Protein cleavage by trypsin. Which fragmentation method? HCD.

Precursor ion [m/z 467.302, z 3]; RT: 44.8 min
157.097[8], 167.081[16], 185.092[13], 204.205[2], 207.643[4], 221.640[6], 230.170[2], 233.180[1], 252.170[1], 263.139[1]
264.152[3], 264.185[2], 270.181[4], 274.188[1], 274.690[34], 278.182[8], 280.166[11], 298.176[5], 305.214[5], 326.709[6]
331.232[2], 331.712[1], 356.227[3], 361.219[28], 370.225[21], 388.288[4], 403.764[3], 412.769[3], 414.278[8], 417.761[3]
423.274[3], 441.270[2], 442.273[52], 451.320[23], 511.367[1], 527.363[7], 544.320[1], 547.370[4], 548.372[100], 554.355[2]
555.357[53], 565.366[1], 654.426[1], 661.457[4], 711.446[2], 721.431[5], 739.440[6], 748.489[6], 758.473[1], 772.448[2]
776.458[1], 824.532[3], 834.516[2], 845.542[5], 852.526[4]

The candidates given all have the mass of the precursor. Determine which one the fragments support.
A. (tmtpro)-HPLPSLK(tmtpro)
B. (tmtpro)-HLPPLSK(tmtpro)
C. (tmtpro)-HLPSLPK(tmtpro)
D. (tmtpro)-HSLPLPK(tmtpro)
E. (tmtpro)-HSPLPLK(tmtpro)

C
Matched b and y ions per candidate: 5 for A, 9 for B, 16 for C, 10 for D and 7 for E.

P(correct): 99%
Peak identities:
m/z 548.372: y2
m/z 555.357: b2
m/z 442.273: b1
m/z 274.690: y2^2
m/z 361.219: b4-H2O^2
m/z 451.320: y1
m/z 370.225: b4^2
m/z 167.081: internal-PS-H2O
m/z 185.092: internal-PS
m/z 280.166: internal-LPS-H2O
m/z 414.278: a1
m/z 278.182: b2^2
m/z 157.097: internal-PS-CO
m/z 527.363: a2
m/z 221.640: b1^2
m/z 326.709: b3^2
m/z 739.440: b4
m/z 748.489: y4
m/z 721.431: b4-H2O
m/z 845.542: y5
m/z 298.176: internal-LPS
m/z 305.214: whole tag
m/z 852.526: b5
m/z 661.457: y3
m/z 824.532: a5
m/z 417.761: b5-H2O^2
m/z 423.274: y5^2
m/z 834.516: b5-H2O
m/z 331.232: y3^2
m/z 711.446: a4